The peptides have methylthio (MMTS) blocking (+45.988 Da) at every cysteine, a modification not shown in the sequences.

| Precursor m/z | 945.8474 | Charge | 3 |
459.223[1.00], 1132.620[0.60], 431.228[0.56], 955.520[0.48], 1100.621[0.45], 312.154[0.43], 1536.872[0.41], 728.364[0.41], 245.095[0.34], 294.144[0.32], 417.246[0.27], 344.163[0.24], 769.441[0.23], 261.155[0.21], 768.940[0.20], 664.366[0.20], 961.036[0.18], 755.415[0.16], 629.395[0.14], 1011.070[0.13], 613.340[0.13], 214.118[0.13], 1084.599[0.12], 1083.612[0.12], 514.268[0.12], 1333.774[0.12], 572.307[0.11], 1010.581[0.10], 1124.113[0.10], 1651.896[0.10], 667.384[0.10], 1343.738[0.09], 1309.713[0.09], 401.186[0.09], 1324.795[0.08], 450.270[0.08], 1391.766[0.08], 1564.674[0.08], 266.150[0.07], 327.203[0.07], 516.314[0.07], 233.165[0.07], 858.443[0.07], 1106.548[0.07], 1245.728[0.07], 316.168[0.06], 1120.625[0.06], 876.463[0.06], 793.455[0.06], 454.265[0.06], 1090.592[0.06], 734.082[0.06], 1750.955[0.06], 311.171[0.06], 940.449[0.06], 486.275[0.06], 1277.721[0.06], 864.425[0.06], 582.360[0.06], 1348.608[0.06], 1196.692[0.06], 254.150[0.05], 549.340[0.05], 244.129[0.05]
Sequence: [Gln->pyro-Glu]-QTVFLPM[Oxidation]VGLVDPDKLKPNDLVGVNK [high, 99%]
PTMs: cyclisation to pyroglutamate on the N-terminus and oxidation on M7; Calculated monoisotopic mass: 2834.5252 Da; Intensity explained: 72%; Cleavages seen: 16 of 25; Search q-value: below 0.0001; Source protein: 26S proteasome regulatory subunit 6A (RPT5, P33297); Residues: 125-150; Species: Saccharomyces cerevisiae; Residues whose order the peaks leave open: Q1-V3, P6-M7, G9-L10, P13-D14, P18-D20, G23-V24, N25-K26
Ions assigned:
| m/z | ion |
|---|---|
| 214.12 | internal-VN |
| 244.13 | y2-NH3 |
| 245.10 | internal-PM[Oxidation] |
| 261.16 | y2 |
| 294.14 | b3-H2O |
| 312.15 | b3 |
| 344.16 | internal-PM[Oxidation]V |
| 401.19 | internal-PM[Oxidation]VG |
| 417.25 | y4 |
| 431.23 | a4 |
| 454.27 | internal-PDKL |
| 459.22 | b4 |
| 514.27 | internal-PM[Oxidation]VGL |
| 516.31 | y5 |
| 572.31 | b5 |
| 582.36 | internal-PDKLK |
| 613.34 | internal-PM[Oxidation]VGLV |
| 629.40 | y6 |
| 768.94 | y14++ |
| 769.44 | y14++ M+1 |
| 955.52 | y9 |
| 961.04 | y18++ |
| 1010.58 | y19++ |
| 1083.61 | y10 |
| 1100.62 | y21-CH4SO++ |
| 1124.11 | y21-NH3++ |
| 1132.62 | y21++ |
| 1196.69 | y11 |
| 1324.80 | y12 |
| 1536.87 | y14 |
| 1651.90 | y15 |
| 1750.96 | y16 |

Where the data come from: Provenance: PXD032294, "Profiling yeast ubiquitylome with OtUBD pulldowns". Species of origin: Saccharomyces cerevisiae. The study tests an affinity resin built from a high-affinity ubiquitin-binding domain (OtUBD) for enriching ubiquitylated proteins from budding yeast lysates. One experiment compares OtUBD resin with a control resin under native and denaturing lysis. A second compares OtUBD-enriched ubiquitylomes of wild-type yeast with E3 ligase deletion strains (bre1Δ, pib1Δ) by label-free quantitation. The sample: material: whole cell lysate, affinity pulldown eluate; medium: YPD; time: mid-exponential phase. The protease here was trypsin. Recorded on Q Exactive.